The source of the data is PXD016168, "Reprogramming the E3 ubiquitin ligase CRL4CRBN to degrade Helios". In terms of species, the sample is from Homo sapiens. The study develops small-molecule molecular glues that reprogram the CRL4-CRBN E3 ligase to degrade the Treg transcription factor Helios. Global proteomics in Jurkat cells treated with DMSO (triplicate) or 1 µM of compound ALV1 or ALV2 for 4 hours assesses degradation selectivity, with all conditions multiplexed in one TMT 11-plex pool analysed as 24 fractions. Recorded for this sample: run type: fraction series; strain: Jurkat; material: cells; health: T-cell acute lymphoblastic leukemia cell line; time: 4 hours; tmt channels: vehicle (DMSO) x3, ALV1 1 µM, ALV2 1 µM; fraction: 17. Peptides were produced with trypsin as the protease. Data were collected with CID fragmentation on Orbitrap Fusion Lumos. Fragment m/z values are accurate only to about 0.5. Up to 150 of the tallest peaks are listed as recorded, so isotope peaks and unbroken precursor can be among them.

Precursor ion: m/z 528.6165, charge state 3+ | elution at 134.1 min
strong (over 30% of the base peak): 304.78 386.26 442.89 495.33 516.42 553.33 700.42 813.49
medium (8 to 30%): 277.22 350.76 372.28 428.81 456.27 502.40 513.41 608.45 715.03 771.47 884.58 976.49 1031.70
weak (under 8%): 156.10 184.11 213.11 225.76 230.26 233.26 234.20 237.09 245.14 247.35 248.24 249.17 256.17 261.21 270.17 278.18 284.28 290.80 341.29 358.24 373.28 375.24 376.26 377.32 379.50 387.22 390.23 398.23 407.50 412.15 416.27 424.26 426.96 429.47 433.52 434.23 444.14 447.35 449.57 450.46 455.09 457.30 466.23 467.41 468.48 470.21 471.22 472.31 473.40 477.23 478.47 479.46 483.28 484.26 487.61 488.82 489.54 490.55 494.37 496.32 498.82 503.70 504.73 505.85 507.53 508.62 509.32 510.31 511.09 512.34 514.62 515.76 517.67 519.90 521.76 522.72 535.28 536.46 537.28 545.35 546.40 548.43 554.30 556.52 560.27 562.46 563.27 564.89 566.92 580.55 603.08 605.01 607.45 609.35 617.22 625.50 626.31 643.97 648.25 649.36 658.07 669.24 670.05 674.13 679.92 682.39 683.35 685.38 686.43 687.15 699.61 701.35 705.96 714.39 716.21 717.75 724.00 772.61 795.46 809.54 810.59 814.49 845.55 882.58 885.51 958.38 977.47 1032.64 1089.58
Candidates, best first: {"(+229.16)-QHLYIFPWGGH": "99%"}
Elemental formula: C75[13C]4H107N18[15N]O16 | Monoisotopic mass: 1582.8248 Da | Error: +1.8 ppm | Share of listed intensity explained: 78% | Cleavages seen: 10 of 10 | Taxon: Homo sapiens | Precursor neutral mass: 1582.828 Da | Residues whose order the peaks leave open: none
Explained peaks: y3 (270.17) | y4 (456.27) | y5 (553.33) | y5^2+ (277.22) | y6 (700.42) | y6^2+ (350.76) | y7 (813.49) | y8 (976.49) | y8^2+ (488.82) | y9^2+ (545.35) | b1 (358.24) | b2 (495.33) | b2^2+ (248.24) | b3 (608.45) | b3^2+ (304.78) | b4 (771.47) | b4^2+ (386.26) | b5 (884.58) | b5^2+ (442.89) | b6 (1031.70) | b6^2+ (516.42) | b7^2+ (564.89) | b9^2+ (686.43) | b10^2+ (715.03) | y7-18^2+ (398.23) | b6-18^2+ (507.53) | parent-18^3+ (522.72) | y4 iso1 (457.30) | b2 iso1 (496.32) | y5 iso1 (554.30) | b3 iso1 (609.35) | y6 iso1 (701.35) | b4 iso1 (772.61) | y7 iso1 (814.49) | b5 iso1 (885.51) | y8 iso1 (977.47) | b6 iso1 (1032.64)